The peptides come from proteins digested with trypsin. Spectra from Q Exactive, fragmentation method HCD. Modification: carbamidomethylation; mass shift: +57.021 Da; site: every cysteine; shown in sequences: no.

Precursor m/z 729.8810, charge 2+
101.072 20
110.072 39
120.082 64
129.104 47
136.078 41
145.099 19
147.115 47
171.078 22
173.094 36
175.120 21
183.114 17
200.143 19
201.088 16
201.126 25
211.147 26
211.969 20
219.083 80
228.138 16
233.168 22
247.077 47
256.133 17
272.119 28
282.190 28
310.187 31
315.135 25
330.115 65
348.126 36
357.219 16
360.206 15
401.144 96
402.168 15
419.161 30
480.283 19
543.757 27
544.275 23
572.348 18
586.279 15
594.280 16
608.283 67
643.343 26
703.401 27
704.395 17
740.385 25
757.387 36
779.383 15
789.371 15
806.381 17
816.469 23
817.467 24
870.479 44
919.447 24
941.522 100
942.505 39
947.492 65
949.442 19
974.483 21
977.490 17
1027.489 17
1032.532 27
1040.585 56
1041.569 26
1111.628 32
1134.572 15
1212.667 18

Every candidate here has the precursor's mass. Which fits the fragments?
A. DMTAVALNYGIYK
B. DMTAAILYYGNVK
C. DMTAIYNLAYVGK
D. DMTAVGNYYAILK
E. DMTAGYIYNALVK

Best fit: A

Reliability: 0.99
Ion assignments: {"y1-H2O+": 129.104, "Y immonium": 136.078, "y1+": 147.115, "a2+": 219.083, "b2+": 247.077, "b3-H2O+": 330.115, "b3+": 348.126, "b4-H2O+": 401.144, "b4+": 419.161, "y4+": 480.283, "y5+": 643.343, "y6+": 757.387, "y7+": 870.479, "y8+": 941.522, "y9+": 1040.585, "y10+": 1111.628, "y11+": 1212.667}